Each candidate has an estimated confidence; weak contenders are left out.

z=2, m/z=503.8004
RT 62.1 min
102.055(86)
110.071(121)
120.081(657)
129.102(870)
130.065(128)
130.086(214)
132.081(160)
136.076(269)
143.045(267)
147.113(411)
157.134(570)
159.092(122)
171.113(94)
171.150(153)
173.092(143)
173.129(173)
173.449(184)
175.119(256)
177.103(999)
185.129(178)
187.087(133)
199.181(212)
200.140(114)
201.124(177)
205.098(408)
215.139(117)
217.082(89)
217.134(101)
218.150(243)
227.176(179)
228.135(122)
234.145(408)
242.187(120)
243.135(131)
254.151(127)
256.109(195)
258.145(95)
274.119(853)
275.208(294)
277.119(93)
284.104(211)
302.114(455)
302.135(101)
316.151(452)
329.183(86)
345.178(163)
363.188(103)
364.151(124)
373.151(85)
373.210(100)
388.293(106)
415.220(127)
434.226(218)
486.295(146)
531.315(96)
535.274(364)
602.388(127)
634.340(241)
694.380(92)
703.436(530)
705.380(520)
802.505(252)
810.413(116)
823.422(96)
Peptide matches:
#1 GFVTDVIKK, 99%
Molecular formula: C47H79N11O13; Intensity explained: 37%; Protein: Dihydroorotate dehydrogenase B (NAD(+)), electron transfer subunit (pyrK, P58884); Protein positions: 173-181; Species: Fusobacterium nucleatum; Order taken from the database: G1-F2, D5-V6
Assignments: a2 (177.103), y1-H2O (129.102), imm(F) (120.081), y6 (703.436), int. VTD (316.151), y1 (147.113), b2 (205.098), y2 (275.208), y7 (802.505), y1-NH3 (130.086), b2-H2O (187.087), int. VTDV (415.220), y5 (602.388), y3 (388.293)

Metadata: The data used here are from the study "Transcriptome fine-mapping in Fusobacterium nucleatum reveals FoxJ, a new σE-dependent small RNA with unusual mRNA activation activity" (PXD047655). Species: Fusobacterium nucleatum subsp. nucleatum ATCC 23726. Conditions of this sample: strain: ATCC 23726; material: cells; genome: NZ_CP028109.1. Digest: trypsin. MS/MS on Orbitrap Fusion, fragmentation by HCD.